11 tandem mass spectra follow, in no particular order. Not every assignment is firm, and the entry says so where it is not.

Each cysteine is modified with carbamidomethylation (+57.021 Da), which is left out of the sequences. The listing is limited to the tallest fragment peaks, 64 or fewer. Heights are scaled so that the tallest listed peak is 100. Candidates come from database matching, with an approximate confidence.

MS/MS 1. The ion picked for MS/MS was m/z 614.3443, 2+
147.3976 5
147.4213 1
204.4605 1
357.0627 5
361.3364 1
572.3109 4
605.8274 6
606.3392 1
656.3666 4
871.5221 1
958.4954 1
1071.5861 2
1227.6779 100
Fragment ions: y5 572.31, precursor-NH3^2 605.83, b6 656.37, y9 958.50, y10 1071.59, precursor 1227.68
Proposed sequence: RLIASDVNSPR
Certainty: 0.90
Competing matches: none in contention
Calculated monoisotopic mass: 1226.6731 Da; Intensity explained: 88%; Order not fixed by the main ion series: I3-D6, V7-R11

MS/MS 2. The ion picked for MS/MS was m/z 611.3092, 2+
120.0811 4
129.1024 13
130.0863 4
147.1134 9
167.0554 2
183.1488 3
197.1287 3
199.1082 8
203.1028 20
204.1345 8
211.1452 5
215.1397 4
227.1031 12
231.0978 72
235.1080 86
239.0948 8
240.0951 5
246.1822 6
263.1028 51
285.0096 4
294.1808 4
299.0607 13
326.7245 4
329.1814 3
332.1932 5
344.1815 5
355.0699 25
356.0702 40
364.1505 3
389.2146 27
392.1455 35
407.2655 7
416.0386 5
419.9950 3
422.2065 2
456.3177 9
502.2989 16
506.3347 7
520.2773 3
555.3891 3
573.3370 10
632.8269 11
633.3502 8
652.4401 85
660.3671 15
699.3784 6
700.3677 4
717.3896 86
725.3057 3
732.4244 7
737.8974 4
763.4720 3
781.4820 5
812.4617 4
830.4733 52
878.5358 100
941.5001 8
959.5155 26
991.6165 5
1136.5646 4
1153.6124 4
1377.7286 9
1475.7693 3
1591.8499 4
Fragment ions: Imm-F 120.08, y1-H2O 129.10, y1-NH3 130.09, y1 147.11, y2 204.13, a2 235.11, b2 263.10, internal-LGSA 329.18, y3 332.19, a3 364.15, y4 389.21, b3 392.15, y5 502.30, y6 573.34, y7 660.37, y8-H2O 699.38, y8-NH3 700.37, y8 717.39, y9-H2O 812.46, y9 830.47, y10-H2O 941.50, y10 959.52
Proposed sequence: DFELGSALGQGK
Certainty: 0.99
Competing matches: none in contention
Calculated monoisotopic mass: 1220.6037 Da; Intensity explained: 47%; Order not fixed by the main ion series: D1-F2

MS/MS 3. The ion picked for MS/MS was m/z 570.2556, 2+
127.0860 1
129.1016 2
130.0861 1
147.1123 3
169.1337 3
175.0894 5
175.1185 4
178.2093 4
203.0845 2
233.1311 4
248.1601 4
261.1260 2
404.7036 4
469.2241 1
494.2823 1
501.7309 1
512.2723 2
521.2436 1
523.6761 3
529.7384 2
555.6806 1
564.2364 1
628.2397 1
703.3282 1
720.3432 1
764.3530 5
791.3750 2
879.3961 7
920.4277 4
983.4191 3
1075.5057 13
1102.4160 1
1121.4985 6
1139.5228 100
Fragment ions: y1-H2O 129.10, y1-NH3 130.09, y1 147.11, a2 233.13, y2 248.16, b2 261.13, y4 512.27, b5-CH4SO 564.24, b5 628.24, y6 764.35
Proposed sequence: M(+15.99)LDHDYTTK
Certainty: 0.90
Competing matches: none in contention
Calculated monoisotopic mass: 1138.4965 Da; Intensity explained: 13%; Protein: DNA topoisomerase I (LOC113493278, A0A7E5VFB6); Residues: 416-424; Order not fixed by the main ion series: M1-L2, H4-D5, Y6-T7

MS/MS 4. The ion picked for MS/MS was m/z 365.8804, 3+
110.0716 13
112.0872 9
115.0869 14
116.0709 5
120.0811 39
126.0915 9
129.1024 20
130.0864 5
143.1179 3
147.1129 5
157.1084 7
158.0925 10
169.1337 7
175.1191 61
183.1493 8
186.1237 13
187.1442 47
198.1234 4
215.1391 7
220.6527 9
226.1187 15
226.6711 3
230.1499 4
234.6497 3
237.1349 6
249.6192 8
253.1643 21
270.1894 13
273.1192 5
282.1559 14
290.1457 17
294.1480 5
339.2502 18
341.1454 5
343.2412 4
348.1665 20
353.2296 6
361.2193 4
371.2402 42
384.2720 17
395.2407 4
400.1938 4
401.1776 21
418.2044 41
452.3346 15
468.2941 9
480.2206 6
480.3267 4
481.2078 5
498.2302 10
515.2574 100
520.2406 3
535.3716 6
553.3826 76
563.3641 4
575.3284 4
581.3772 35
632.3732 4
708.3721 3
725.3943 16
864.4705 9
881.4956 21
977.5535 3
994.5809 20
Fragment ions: Imm-R-NH3 112.09, y1-H2O 157.11, y1-NH3 158.09, y1 175.12, b3^2 186.12, a2 187.14, internal-PQ-CO 198.12, b2 215.14, internal-PQ 226.12, b4^2 234.65, y4-NH3^2 249.62, y2-NH3 273.12, y2 290.15, internal-PQD 341.15, a3 343.24, b3-H2O 353.23, b3 371.24, y3-H2O 400.19, y3-NH3 401.18, y3 418.20, b4 468.29, internal-LRPL 480.33, y4-NH3 498.23, y4 515.26, a5 553.38, b5-H2O 563.36, b5 581.38, y6-NH3 708.37, y6 725.39, y7-NH3 864.47, y7 881.50, y8-NH3 977.55, y8 994.58
Proposed sequence: TLRPLPQDR
Certainty: 0.99
Competing matches: none in contention
Calculated monoisotopic mass: 1094.6196 Da; Intensity explained: 67%; Order not fixed by the main ion series: none

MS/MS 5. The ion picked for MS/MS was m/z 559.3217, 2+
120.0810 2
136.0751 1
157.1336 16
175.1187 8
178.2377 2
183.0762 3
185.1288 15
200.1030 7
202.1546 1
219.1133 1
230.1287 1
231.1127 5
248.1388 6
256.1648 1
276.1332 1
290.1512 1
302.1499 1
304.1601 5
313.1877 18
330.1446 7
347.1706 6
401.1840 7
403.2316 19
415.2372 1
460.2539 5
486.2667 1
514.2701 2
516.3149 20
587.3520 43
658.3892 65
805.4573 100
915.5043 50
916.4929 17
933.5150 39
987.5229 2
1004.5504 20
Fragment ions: Imm-F 120.08, a2 157.13, y1 175.12, b2 185.13, internal-AQ 200.10, internal-FA 219.11, internal-QF-CO 248.14, internal-AAL 256.16, internal-QF 276.13, internal-FAA 290.15, y2 304.16, b3 313.19, internal-AQF 347.17, y3 403.23, b4 460.25, b5-NH3 514.27, y4 516.31, y5 587.35, y6 658.39, y7 805.46, y8-H2O 915.50, y8-NH3 916.49, y8 933.52, y9-NH3 987.52, y9 1004.55
Proposed sequence: LAQFAALVER
Certainty: 0.99
Competing matches: none in contention
Calculated monoisotopic mass: 1116.6291 Da; Intensity explained: 94%; Protein: Disks large-associated protein 5 (LOC113498094, A0A7E5VZM5); Residues: 422-431; Order not fixed by the main ion series: none

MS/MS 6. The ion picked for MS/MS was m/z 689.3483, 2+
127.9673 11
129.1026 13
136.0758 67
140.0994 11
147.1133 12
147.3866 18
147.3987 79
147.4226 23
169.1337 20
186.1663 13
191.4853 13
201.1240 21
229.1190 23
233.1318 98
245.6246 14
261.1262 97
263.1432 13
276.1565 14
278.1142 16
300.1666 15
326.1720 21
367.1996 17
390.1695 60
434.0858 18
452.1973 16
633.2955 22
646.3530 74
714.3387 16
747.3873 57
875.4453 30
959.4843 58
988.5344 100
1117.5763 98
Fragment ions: y1-H2O 129.10, y1 147.11, a2 233.13, b2 261.13, y2 276.16, b3-CH4SO 326.17, b3 390.17, y6 747.39, y7 875.45, y8 988.53, y9 1117.58
Proposed sequence: M(+15.99)LEIQTLQEEK
Certainty: 0.99
Competing matches: none in contention
Calculated monoisotopic mass: 1376.6857 Da; Intensity explained: 51%; Protein: Centromere-associated protein E-like isoform X1 (LOC113505257, A0A7E5WSC0); Residues: 471-481; Order not fixed by the main ion series: M1-L2, T6-E9

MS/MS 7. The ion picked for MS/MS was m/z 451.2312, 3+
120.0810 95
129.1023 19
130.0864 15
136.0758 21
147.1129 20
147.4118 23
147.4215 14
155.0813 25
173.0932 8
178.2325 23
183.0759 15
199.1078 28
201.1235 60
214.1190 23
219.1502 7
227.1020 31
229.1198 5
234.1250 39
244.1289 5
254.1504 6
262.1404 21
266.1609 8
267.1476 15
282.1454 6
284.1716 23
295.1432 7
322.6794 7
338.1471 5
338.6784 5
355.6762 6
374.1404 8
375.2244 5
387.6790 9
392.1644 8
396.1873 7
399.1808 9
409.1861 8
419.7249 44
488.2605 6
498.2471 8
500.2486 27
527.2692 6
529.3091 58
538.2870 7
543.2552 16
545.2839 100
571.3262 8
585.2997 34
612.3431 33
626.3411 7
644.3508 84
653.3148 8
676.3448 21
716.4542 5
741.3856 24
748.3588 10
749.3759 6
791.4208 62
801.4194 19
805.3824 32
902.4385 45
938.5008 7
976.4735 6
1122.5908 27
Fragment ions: Imm-F 120.08, y1-H2O 129.10, y1-NH3 130.09, y1 147.11, a2 173.09, b2-H2O 183.08, internal-VGG 214.12, y2-H2O 266.16, y2-NH3 267.15, b3-H2O 282.15, y2 284.17, y6^2 322.68, b4-H2O 396.19, internal-GGFH 399.18, internal-NFF 409.19, y4 488.26, b5-H2O 543.26, y5 545.28, y6 644.35, precursor^2 676.34, y7 791.42
Proposed sequence: EAVNFFVGGFHK
Certainty: 0.99
Competing matches: none in contention
Calculated monoisotopic mass: 1350.6721 Da; Intensity explained: 42%; Protein: Protein croquemort-like (LOC113497455, A0A7E5VXG9); Residues: 156-167; Order not fixed by the main ion series: E1-F5, G9-F10

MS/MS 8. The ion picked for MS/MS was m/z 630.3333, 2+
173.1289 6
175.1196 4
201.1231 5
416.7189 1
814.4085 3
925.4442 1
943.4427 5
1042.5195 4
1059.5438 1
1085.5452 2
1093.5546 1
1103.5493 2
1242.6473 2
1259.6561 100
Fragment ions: a2 173.13, y1 175.12, b2 201.12, y6-NH3 814.41, y7-NH3 943.44, y8-NH3 1042.52, y8 1059.54, b9 1085.55, precursor 1259.66
Proposed sequence: SLVELEERER
Certainty: 0.60
Competing matches: something unlisted, probability 0.40

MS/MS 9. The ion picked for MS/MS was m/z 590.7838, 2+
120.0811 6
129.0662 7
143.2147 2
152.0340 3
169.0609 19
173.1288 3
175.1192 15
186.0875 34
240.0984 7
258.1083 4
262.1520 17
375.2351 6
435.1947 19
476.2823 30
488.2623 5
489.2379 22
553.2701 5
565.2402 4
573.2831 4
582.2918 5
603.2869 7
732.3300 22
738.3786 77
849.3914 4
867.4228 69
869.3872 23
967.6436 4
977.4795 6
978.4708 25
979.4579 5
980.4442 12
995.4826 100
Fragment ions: Imm-F 120.08, b2-NH3 169.06, y1 175.12, b2 186.09, internal-QE-H2O 240.10, internal-QE 258.11, y2 262.15, y3 375.24, y4 476.28, y8-H2O^2 489.24, y9-H2O^2 553.27, y6 738.38, y7 867.42, y8 995.48
Proposed sequence: GQQEFDTISR
Certainty: 0.99
Competing matches: none in contention
Calculated monoisotopic mass: 1179.5520 Da; Intensity explained: 72%; Order not fixed by the main ion series: G1-Q2, F5-D6

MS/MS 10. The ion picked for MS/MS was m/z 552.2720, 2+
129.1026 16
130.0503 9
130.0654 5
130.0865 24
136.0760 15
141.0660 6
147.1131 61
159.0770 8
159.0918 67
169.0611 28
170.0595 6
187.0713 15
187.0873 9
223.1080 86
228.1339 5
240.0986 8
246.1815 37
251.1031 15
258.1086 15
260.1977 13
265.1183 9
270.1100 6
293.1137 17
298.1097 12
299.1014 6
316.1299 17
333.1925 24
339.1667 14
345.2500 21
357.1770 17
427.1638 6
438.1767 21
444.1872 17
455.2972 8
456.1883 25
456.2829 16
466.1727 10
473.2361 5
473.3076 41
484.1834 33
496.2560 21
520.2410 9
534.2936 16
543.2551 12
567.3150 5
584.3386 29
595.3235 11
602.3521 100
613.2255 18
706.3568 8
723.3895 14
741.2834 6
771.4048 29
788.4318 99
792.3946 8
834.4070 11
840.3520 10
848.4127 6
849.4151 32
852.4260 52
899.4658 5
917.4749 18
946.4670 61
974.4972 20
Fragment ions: y1-H2O 129.10, y1-NH3 130.09, y1 147.11, a2 159.08, Imm-W 159.09, b2-H2O 169.06, b2 187.07, internal-QV 228.13, internal-EQ-H2O 240.10, y2 246.18, internal-EQ 258.11, internal-EW 316.13, internal-EQV-H2O 339.17, y3 345.25, internal-EQV 357.18, internal-WEQ 444.19, y4-H2O 455.30, y4-NH3 456.28, y4 473.31, b4-H2O 484.18, internal-WEQV 543.26, y5-H2O 584.34, y5 602.35, b5-H2O 613.23, b6-H2O 741.28, y6-NH3 771.40, y6 788.43, b7-H2O 840.35, y7-H2O 899.47, y7 917.47, y8 974.50
Proposed sequence: EGEWEQVVK
Certainty: 0.99
Competing matches: none in contention
Calculated monoisotopic mass: 1102.5295 Da; Intensity explained: 59%; Protein: Nuclear migration protein nudC (LOC113494922, A0A7E5VLS0); Residues: 46-54; Order not fixed by the main ion series: none

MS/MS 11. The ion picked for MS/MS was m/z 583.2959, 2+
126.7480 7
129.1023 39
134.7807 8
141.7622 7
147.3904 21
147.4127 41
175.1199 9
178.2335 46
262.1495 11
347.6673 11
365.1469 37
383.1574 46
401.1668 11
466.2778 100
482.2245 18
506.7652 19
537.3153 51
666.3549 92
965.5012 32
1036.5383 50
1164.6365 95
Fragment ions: y1 175.12, b4-H2O 383.16, b4 401.17, y4 466.28, b5-H2O 482.22, y5 537.32, y6 666.35, y10-H2O 1036.54
Proposed sequence: (-17.03)-QTTSVEAPPPR
Certainty: 0.99
Competing matches: none in contention
Calculated monoisotopic mass: 1164.5775 Da; Intensity explained: 50%; Protein: MARVEL domain-containing protein 1-like (LOC113501477, A0A7E5WCR7); Residues: 170-180; Order not fixed by the main ion series: Q1-S4

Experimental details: Species in the dataset: Spodoptera frugiperda and Trichoplusia ni. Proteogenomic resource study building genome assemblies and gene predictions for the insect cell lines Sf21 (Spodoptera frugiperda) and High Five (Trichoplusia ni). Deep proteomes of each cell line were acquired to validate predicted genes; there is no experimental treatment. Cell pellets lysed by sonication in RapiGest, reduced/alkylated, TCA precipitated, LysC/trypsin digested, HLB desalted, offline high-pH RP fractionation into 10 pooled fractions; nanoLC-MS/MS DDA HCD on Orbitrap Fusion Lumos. Digestion: trypsin. Processing: isotope clusters collapsed and converted to charge 1; other peaks left as measured.